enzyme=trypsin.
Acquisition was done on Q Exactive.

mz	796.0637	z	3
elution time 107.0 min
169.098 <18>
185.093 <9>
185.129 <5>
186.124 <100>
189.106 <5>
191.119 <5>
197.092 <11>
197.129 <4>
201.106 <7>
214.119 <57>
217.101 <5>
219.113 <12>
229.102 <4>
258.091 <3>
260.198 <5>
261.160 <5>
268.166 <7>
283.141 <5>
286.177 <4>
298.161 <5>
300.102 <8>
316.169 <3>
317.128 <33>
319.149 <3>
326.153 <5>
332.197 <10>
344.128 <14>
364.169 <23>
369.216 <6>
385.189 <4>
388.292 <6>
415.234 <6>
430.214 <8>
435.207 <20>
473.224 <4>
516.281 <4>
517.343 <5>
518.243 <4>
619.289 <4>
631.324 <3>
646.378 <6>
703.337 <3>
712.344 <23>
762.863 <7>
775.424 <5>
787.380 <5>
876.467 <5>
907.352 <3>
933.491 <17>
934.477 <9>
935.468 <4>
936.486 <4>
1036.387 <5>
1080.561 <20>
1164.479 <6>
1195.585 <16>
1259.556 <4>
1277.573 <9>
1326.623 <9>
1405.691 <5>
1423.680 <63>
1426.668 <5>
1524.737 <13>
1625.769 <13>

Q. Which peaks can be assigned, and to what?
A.
y2 260.198
y3 388.292
y5 646.378
y6 775.424
y7 876.467
y8 933.491
y9 1080.561
y10 1195.585
y11 1326.623
y12 1423.680
y12++ 712.344
y13 1524.737
y13++ 762.863
y14 1625.769
b2 214.119
b3 317.128
b4 430.214
y12-H2O++ 703.337
b2-NH3 197.092
b3-NH3 300.102
a2 186.124
int. AL 185.129
int. CL-CO 189.106
int. FA-CO 191.119
int. PM-CO 201.106
int. CL 217.101
int. FA 219.113
int. PM 229.102
int. LF 261.160
int. ALT-H2O 268.166
int. ALT 286.177
int. VCL 316.169
int. LFA 332.197
int. PMD 344.128
int. CLF 364.169
int. CLFA 435.207

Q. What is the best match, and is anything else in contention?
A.
1. NVCLFALTTPMDFGTEEEKLK 0.99

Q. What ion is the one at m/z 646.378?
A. The ion at m/z 646.378 is y5, corresponding to the last 5 residues (EEKLK), charge 1+.

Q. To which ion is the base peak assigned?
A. The m/z 186.124 peak is a2, meaning the first 2 residues (NV), charge 1+, minus CO.

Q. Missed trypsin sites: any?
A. Yes, 1: after K19.

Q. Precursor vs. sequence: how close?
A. Theoretical m/z = 796.0605, thus error = +4.0 ppm.